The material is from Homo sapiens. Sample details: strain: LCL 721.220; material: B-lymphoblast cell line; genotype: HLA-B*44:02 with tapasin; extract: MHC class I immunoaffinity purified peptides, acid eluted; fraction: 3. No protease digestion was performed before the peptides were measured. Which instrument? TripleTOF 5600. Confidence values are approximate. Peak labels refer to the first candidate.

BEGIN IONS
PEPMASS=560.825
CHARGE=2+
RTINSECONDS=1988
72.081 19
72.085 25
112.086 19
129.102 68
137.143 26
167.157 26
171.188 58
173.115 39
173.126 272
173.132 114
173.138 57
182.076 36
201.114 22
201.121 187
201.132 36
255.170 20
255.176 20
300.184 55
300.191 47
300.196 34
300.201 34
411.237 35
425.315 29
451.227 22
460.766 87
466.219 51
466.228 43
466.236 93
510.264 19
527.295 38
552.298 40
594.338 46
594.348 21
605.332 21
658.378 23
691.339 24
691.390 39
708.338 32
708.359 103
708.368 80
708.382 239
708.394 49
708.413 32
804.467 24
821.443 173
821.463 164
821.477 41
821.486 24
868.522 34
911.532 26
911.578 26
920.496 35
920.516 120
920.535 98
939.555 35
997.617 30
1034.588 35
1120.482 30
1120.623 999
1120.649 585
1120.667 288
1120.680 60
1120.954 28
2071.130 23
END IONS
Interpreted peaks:
72.081 → imm V
112.086 → imm R-NH3
173.126 → a2+
201.121 → b2+
300.191 → b3+
411.237 → y7++
460.766 → y8++
466.236 → y4+
594.338 → y5+
691.339 → y6-NH3+
708.382 → y6+
821.463 → y7+
868.522 → b8+
911.578 → a9+
920.535 → y8+
939.555 → b9+
1120.649 → p+
Proposed peptide: SLVLNKGRAY
Probability correct: 99%
Modified residues: none | Formula: C50H85N15O14 | Monoisotopic mass: 1119.6400 Da | Backbone bonds with an ion: 7 of 9 | Protein: Nuclear pore complex protein Nup88 (NUP88, Q99567) | Organism: Homo sapiens | Measured neutral mass: 1119.635 Da